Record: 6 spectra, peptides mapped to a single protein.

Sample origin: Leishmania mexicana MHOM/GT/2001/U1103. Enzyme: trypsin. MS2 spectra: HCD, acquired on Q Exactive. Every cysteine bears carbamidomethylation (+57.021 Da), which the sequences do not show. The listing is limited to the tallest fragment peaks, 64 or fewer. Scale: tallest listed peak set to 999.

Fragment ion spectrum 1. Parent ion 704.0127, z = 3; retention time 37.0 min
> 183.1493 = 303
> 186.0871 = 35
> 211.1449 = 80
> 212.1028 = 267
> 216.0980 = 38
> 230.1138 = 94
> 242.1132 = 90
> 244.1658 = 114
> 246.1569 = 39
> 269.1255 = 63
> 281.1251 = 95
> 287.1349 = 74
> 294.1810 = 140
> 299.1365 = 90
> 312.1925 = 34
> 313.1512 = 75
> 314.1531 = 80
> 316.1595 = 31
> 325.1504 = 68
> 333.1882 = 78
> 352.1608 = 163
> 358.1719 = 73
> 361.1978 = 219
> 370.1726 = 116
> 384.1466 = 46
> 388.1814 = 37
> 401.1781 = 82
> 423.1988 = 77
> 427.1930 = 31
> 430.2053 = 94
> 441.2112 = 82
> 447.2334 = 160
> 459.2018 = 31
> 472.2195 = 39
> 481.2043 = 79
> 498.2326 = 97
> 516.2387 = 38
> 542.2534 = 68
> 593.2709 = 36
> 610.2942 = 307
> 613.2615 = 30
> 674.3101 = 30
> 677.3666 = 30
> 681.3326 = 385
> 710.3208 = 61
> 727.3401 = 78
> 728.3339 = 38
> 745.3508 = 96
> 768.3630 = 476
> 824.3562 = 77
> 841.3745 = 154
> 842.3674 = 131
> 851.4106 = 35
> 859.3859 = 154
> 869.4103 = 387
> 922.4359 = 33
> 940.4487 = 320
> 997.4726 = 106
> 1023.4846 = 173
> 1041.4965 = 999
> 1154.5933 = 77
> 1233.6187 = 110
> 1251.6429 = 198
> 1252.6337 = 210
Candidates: {"GTASAATNANPITATSAYNSAR": "99%"}
Explained peaks:
246.1569 y2
333.1882 y3
447.2334 y4
610.2942 y5
681.3326 y6
768.3630 y7
869.4103 y8
940.4487 y9
1041.4965 y10
1251.6429 y12
230.1138 b3
388.1814 b5
674.3101 b8
745.3508 b9
859.3859 b10
316.1595 y3-NH3
430.2053 y4-NH3
593.2709 y5-NH3
922.4359 y9-H2O
1023.4846 y10-H2O
1233.6187 y12-H2O
212.1028 b3-H2O
299.1365 b4-H2O
370.1726 b5-H2O
441.2112 b6-H2O
542.2534 b7-H2O
727.3401 b9-H2O
841.3745 b10-H2O
842.3674 b10-NH3
183.1493 int PI-CO
186.0871 int NA
211.1449 int PI
216.0980 int TN
269.1255 int ATN-H2O
287.1349 int ATN
294.1810 int PIT-H2O
312.1925 int PIT
358.1719 int AATN
401.1781 int TNAN

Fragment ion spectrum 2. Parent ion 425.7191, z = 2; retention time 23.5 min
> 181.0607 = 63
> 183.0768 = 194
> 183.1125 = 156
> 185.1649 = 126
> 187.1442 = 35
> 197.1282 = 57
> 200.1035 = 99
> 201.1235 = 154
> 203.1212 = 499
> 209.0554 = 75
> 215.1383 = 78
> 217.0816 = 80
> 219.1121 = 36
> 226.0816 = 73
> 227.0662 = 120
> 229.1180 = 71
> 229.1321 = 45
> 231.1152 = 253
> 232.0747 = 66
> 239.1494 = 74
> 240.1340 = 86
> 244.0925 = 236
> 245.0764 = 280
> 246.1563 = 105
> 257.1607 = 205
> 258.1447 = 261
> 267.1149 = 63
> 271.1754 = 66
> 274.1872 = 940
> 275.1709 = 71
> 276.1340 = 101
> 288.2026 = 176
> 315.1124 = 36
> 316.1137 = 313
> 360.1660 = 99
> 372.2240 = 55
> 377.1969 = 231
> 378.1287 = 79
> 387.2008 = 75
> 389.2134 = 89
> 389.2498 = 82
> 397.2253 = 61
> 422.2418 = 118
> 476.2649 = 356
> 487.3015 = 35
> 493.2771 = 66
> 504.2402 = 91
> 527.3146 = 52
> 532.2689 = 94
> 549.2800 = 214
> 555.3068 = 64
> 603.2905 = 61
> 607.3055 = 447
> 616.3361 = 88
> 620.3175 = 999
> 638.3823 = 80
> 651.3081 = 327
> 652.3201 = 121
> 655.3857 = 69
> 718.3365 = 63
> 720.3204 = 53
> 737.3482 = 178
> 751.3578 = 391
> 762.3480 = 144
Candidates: {"VMACTLR": "99%"}
Explained peaks:
288.2026 y2
389.2498 y3
549.2800 y4
620.3175 y5
751.3578 y6
231.1152 b2
271.1754 y2-NH3
372.2240 y3-NH3
603.2905 y5-NH3
203.1212 a2

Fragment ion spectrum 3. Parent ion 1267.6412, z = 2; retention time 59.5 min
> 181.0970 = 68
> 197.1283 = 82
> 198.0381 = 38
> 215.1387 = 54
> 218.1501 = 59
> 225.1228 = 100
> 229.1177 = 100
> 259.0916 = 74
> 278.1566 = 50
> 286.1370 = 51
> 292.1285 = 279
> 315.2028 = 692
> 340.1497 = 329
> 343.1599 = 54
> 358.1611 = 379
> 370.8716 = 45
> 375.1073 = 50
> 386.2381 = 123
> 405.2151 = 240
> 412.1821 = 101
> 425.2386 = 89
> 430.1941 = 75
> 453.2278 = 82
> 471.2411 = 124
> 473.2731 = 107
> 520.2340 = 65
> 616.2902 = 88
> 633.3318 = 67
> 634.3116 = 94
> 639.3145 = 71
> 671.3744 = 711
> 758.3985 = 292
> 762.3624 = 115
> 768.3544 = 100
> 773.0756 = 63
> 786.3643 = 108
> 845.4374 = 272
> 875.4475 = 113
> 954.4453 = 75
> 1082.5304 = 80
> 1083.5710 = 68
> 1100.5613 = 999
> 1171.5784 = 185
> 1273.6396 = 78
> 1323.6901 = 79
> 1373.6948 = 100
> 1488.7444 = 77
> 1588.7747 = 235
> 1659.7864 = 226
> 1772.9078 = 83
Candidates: {"ELDLYQLATNTTAPSASSPTSAPAK": "99%"}
Explained peaks:
218.1501 y2
315.2028 y3
386.2381 y4
473.2731 y5
671.3744 y7
758.3985 y8
845.4374 y9
1100.5613 y12
1171.5784 y13
1373.6948 y15
1588.7747 y17
1659.7864 y18
1772.9078 y19
358.1611 b3
471.2411 b4
634.3116 b5
762.3624 b6
875.4475 b7
1082.5304 y12-H2O
225.1228 b2-H2O
340.1497 b3-H2O
453.2278 b4-H2O
616.2902 b5-H2O
215.1387 a2
229.1177 int LD
292.1285 int YQ
343.1599 int PSAS
405.2151 int LYQ
430.1941 int PSASS

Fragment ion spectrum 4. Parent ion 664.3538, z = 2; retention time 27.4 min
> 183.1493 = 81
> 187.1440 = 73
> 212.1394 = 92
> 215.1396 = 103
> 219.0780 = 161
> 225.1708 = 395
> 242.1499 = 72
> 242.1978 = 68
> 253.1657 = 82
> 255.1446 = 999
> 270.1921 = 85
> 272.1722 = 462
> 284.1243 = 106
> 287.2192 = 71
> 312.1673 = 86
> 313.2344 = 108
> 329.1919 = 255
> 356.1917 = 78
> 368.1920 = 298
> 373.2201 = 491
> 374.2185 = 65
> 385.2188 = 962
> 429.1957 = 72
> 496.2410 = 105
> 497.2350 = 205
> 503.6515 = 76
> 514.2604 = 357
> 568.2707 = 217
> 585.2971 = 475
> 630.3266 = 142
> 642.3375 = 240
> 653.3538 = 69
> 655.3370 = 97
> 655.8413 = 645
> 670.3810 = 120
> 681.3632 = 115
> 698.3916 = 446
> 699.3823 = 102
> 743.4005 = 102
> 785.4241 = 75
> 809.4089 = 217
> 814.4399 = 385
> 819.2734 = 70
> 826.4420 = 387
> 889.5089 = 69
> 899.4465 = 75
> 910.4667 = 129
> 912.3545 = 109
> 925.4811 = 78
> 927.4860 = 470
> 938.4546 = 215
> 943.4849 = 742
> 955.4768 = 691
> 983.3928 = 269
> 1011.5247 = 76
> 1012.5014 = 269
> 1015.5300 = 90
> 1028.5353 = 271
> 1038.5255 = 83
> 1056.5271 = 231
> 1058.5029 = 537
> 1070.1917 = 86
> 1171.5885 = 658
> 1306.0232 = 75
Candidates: {"RLDEALQETPR": "99%"}
Explained peaks:
272.1722 y2
373.2201 y3
630.3266 y5
743.4005 y6
814.4399 y7
943.4849 y8
1058.5029 y9
1171.5885 y10
270.1921 b2
385.2188 b3
514.2604 b4
585.2971 b5
698.3916 b6
826.4420 b7
955.4768 b8
1056.5271 b9
255.1446 y2-NH3
356.1917 y3-NH3
925.4811 y8-H2O
253.1657 b2-NH3
368.1920 b3-NH3
497.2350 b4-NH3
568.2707 b5-NH3
681.3632 b6-NH3
809.4089 b7-NH3
938.4546 b8-NH3
1038.5255 b9-H2O
242.1978 a2
927.4860 a8
1028.5353 a9
655.3370 p-H2O++
655.8413 p-NH3++
242.1499 int LQ
429.1957 int LDEA

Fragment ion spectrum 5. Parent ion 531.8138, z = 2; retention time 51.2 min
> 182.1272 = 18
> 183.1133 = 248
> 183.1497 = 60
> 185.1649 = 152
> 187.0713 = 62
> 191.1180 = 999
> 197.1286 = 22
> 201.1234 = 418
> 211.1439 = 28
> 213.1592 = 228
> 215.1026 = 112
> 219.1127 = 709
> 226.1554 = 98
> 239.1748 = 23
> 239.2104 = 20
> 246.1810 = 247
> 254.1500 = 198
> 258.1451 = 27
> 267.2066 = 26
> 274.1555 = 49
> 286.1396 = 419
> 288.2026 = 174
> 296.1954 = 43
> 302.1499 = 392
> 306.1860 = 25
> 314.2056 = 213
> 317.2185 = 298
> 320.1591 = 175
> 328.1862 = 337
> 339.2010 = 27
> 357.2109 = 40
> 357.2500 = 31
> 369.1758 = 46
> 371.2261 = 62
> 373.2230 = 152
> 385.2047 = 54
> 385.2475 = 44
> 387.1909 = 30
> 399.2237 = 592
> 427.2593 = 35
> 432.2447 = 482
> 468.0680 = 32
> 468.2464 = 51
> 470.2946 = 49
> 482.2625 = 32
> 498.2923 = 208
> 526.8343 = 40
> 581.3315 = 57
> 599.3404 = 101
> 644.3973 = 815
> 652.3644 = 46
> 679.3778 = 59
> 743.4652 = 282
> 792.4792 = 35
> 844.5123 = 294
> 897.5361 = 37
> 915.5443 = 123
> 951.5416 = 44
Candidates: {"FATVLVDAVK": "99%"}
Explained peaks:
246.1810 y2
317.2185 y3
432.2447 y4
644.3973 y6
743.4652 y7
844.5123 y8
915.5443 y9
219.1127 b2
320.1591 b3
897.5361 y9-H2O
302.1499 b3-H2O
191.1180 a2
183.1133 int TV-H2O
185.1649 int VL-CO
187.0713 int DA
201.1234 int TV
213.1592 int VL
215.1026 int VD
286.1396 int VDA
296.1954 int TVL-H2O
314.2056 int TVL
328.1862 int LVD
385.2047 int VDAV
399.2237 int LVDA

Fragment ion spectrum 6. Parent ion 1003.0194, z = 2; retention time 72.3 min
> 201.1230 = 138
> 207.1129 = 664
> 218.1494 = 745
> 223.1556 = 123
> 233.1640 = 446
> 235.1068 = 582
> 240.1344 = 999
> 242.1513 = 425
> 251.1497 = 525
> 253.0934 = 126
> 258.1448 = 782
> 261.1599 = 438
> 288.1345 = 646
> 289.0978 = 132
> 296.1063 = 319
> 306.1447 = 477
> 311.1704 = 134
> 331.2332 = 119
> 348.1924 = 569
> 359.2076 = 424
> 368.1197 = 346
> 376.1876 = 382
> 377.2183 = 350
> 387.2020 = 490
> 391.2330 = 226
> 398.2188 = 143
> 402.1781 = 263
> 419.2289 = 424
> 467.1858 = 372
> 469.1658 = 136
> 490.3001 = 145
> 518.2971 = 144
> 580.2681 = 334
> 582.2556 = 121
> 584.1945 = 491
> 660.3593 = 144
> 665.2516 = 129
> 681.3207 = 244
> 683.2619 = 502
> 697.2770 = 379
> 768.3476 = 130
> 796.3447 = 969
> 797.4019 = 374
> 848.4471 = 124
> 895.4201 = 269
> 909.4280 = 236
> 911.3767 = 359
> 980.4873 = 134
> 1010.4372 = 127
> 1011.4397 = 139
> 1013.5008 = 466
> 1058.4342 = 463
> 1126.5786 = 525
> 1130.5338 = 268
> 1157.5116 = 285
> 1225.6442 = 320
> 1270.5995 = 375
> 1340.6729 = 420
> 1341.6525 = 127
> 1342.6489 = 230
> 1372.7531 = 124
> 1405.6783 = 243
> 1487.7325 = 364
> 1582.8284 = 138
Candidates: {"VASFLFDVLSEHDDVIAK": "99%"}
Explained peaks:
218.1494 y2
331.2332 y3
660.3593 y6
797.4019 y7
1013.5008 y9
1126.5786 y10
1225.6442 y11
1340.6729 y12
1487.7325 y13
258.1448 b3
518.2971 b5
201.1230 y2-NH3
909.4280 y8-NH3
1582.8284 y14-H2O
240.1344 b3-H2O
387.2020 b4-H2O
490.3001 a5
288.1345 int ASF-H2O
306.1447 int ASF
348.1924 int SFL
368.1197 int HDD
376.1876 int LFD
419.2289 int ASFL
467.1858 int HDDV
469.1658 int SEHD

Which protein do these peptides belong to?
Immunodominant antigen (LMXM_14_0930, E9APT8).

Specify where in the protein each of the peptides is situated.
VMACTLR (217-223), FATVLVDAVK (351-360), ELDLYQLATNTTAPSASSPTSAPAK (361-385), GTASAATNANPITATSAYNSAR (446-467), RLDEALQETPR (622-632), VASFLFDVLSEHDDVIAK (802-819).

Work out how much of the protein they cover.
The peptides include 93 of the 859 residues of the protein (11%).